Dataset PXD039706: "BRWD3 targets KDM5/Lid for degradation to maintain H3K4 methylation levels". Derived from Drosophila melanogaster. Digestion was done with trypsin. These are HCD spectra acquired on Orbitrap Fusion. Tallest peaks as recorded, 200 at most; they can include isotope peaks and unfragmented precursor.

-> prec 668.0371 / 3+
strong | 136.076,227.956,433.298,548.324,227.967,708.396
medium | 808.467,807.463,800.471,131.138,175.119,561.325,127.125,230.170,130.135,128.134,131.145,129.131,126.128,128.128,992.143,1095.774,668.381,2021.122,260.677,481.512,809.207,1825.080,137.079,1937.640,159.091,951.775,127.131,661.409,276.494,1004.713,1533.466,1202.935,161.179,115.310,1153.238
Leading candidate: [TMT6plex]-VTMFVYEELIDGK[TMT6plex] 0.99
Modifications: a TMT 6/10/11-plex tag on the N-terminus and a TMT 6/10/11-plex tag on K13
Mass error: -0.2 ppm
Explained intensity: 55%
Backbone bonds with an ion: 6 of 12
From protein: Glycerol-3-phosphate dehydrogenase [NAD(+)], cytoplasmic (Gpdh1, P13706)
Protein positions: 37-49
Neutral mass: 2001.089 Da
Order taken from the database: V1-M3, Y6-L9, G12-K13
Marked peaks: tag reporter at 126.128, tag reporter at 127.125, tag reporter at 127.131, tag reporter at 128.128, tag reporter at 128.134, tag reporter at 129.131, tag reporter at 130.135, tag reporter at 131.138, tag reporter at 131.145, Y immonium at 136.076, Y immonium M+1 at 137.079, tag ion at 230.170, y2 at 433.298, y3 at 548.324, b3 at 561.325, y4 at 661.409, b4 at 708.396, b5 at 807.463, b5 M+1 at 808.467